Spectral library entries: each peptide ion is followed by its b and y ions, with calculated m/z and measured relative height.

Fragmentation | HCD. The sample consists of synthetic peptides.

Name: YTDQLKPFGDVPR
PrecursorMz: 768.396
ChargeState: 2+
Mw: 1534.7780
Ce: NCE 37
mzs: [175.119, 265.118, 272.172, 371.240, 380.145, 394.208, 458.256, 508.204, 543.289, 621.288, 690.357, 787.410, 915.505, 1028.589, 1156.647, 1271.674]
intensities: [10, 19, 12, 32, 7, 2, 2, 9, 4, 2, 5, 100, 28, 12, 3, 4]
label: ["y(1)", "b(2)", "y(2)", "y(3)", "b(3)", "y(7)++", "y(8)++", "b(4)", "y(5)", "b(5)", "y(6)", "y(7)", "y(8)", "y(9)", "y(10)", "y(11)"]

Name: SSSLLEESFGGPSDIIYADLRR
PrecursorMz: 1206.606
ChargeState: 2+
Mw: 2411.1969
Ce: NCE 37
mzs: [175.119, 262.103, 375.187, 444.304, 488.271, 617.314, 659.859, 833.931, 898.452, 906.516, 962.974, 1019.600, 1432.754]
intensities: [84, 34, 35, 100, 16, 15, 15, 42, 31, 21, 17, 34, 18]
label: ["y(1)", "b(3)", "b(4)", "y(3)", "b(5)", "b(6)", "y(11)++", "y(15)++", "y(16)++", "y(7)", "y(17)++", "y(8)", "y(13)"]

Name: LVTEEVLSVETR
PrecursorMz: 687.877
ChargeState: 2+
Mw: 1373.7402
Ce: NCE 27
mzs: [175.119, 213.160, 276.167, 314.207, 405.209, 443.250, 504.278, 572.293, 581.801, 591.310, 631.335, 671.361, 704.394, 784.445, 803.462, 871.477, 932.505, 1061.547, 1162.595, 1261.663]
intensities: [4, 57, 17, 16, 21, 7, 21, 26, 12, 89, 1, 17, 95, 4, 53, 1, 54, 30, 100, 3]
label: ["y(1)", "b(2)", "y(2)", "b(3)", "y(3)", "b(4)", "y(4)", "b(5)", "y(10)++", "y(5)", "y(11)++", "b(6)", "y(6)", "b(7)", "y(7)", "b(8)", "y(8)", "y(9)", "y(10)", "y(11)"]